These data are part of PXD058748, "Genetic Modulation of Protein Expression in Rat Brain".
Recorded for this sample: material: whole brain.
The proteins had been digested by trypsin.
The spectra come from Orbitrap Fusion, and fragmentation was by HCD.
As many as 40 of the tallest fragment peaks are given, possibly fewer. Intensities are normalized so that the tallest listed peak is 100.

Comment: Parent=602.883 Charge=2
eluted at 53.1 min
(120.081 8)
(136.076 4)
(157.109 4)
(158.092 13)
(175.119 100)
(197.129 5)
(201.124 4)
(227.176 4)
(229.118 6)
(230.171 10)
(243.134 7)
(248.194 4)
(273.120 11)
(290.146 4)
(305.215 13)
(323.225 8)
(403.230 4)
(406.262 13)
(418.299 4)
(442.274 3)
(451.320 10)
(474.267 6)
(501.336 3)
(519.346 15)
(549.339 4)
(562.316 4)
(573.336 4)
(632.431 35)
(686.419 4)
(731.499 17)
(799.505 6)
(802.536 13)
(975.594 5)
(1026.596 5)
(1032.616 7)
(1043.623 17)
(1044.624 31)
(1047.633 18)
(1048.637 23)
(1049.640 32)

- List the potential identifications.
  [TMTpro]-TLLVAIDR (high, 99%)

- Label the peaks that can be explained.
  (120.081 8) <unknown>
(136.076 4) <unknown>
(157.109 4) <y1-H2O>
(158.092 13) <y1-NH3>
(175.119 100) <y1>
(197.129 5) <unknown>
(201.124 4) <int ID-CO>
(227.176 4) <int LL>
(229.118 6) <int ID>
(230.171 10) <unknown>
(243.134 7) <unknown>
(248.194 4) <unknown>
(273.120 11) <y2-NH3>
(290.146 4) <y2>
(305.215 13) <whole tag>
(323.225 8) <unknown>
(403.230 4) <y3>
(406.262 13) <b1>
(418.299 4) <unknown>
(442.274 3) <unknown>
(451.320 10) <unknown>
(474.267 6) <y4>
(501.336 3) <b2-H2O>
(519.346 15) <b2>
(549.339 4) <unknown>
(562.316 4) <unknown>
(573.336 4) <y5>
(632.431 35) <b3>
(686.419 4) <y6>
(731.499 17) <b4>
(799.505 6) <y7>
(802.536 13) <b5>
(975.594 5) <unknown>
(1026.596 5) <unknown>
(1032.616 7) <unknown>
(1043.623 17) <unknown>
(1044.624 31) <unknown>
(1047.633 18) <unknown>
(1048.637 23) <unknown>
(1049.640 32) <unknown>

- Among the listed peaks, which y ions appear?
  y1, y2, y3, y4, y5, y6 and y7.

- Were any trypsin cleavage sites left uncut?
  No site was missed.